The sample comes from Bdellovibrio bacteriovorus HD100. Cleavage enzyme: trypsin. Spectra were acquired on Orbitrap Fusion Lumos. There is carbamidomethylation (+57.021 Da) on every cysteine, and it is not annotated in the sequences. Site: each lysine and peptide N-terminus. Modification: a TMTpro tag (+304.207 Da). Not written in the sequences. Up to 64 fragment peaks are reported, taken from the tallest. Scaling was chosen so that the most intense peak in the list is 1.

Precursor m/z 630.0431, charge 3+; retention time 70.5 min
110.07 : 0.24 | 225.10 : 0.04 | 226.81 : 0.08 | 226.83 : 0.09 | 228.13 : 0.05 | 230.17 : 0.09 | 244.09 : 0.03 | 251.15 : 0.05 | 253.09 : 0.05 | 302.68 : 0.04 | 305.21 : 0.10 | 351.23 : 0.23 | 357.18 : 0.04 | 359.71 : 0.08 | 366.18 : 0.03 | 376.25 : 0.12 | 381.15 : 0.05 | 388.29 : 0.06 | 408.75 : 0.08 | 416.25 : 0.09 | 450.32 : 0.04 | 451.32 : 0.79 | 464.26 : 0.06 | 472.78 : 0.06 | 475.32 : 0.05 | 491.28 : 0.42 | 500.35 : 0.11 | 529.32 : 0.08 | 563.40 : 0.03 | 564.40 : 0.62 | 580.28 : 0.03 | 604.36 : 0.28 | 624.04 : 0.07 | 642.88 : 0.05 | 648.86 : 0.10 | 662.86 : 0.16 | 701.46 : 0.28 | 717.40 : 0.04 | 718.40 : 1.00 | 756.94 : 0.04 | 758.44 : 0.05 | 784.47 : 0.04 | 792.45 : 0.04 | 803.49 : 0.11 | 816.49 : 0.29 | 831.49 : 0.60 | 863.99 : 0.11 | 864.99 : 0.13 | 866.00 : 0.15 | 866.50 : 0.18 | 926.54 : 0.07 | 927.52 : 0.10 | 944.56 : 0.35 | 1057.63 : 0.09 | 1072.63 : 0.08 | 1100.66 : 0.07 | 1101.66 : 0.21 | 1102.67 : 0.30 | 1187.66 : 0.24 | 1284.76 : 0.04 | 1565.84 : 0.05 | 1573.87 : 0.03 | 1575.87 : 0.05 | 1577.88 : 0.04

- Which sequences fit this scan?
  ADINLLQDHLK
Posterior probability: 99%

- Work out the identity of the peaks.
    110.07 imm H
  225.10 int DH-CO
  228.13 int IN
  244.09 int QD
  251.15 int HL
  253.09 int DH
  305.21 cleaved tag
  351.23 y3²⁺
  357.18 int LQD
  366.18 int DHL
  376.25 b1
  381.15 int QDH
  408.75 y4²⁺
  451.32 y1
  464.26 y5-NH3²⁺
  472.78 y5²⁺
  491.28 b2
  529.32 y6²⁺
  564.40 y2
  604.36 b3
  624.04 precursor-H2O³⁺
  642.88 y8²⁺
  662.86 b9²⁺
  701.46 y3
  718.40 b4
  756.94 y10²⁺
  803.49 a5
  816.49 y4
  831.49 b5
  926.54 y5-H2O
  927.52 y5-NH3
  944.56 precursor²⁺
  1057.63 y6
  1072.63 b7
  1187.66 b8
  1284.76 y8

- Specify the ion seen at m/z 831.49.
  Ion b5 is the peak at m/z 831.49: the first 5 residues (ADINL), charge 1+.

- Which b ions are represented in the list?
  b1, b2, b3, b4, b5, b7, b8 and b9.

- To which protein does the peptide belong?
  Endonuclease MutS2 (mutS, Q6MNH7), residues 525 to 535.